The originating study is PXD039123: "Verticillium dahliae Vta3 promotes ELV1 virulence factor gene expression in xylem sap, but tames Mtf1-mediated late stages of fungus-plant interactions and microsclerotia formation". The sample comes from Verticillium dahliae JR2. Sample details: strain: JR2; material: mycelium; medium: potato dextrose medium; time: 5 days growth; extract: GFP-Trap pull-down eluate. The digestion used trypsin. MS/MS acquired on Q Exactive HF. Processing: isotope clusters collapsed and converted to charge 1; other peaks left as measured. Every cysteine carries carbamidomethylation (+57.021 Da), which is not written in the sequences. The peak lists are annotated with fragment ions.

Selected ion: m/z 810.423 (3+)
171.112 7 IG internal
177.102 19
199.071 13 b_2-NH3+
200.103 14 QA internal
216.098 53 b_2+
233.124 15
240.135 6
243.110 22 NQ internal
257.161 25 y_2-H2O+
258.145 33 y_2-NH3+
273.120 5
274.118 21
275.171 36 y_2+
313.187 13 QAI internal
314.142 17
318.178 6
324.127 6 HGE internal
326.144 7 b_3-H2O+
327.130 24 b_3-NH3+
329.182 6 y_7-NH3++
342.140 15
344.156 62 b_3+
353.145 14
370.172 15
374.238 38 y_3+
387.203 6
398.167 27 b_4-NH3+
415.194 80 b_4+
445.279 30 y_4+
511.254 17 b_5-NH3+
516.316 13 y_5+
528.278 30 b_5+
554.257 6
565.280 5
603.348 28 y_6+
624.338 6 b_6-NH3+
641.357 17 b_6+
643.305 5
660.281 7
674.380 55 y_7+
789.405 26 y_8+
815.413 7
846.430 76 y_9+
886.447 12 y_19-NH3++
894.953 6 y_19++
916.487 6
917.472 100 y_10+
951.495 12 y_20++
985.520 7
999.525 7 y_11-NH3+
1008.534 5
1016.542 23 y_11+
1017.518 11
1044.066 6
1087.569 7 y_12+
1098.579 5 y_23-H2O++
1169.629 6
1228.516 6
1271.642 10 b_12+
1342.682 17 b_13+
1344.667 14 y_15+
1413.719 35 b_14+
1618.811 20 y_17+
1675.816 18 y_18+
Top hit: TNQAILIGHHGEAAVAGN[Deamidated]ASAAVQK
How sure: firm
PTMs: deamidation on N18
Formula: C103H169N33O35
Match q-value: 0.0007
Species: Verticillium dahliae
Order not shown by the fragments: T1-N2, G11-E12, Q24-K25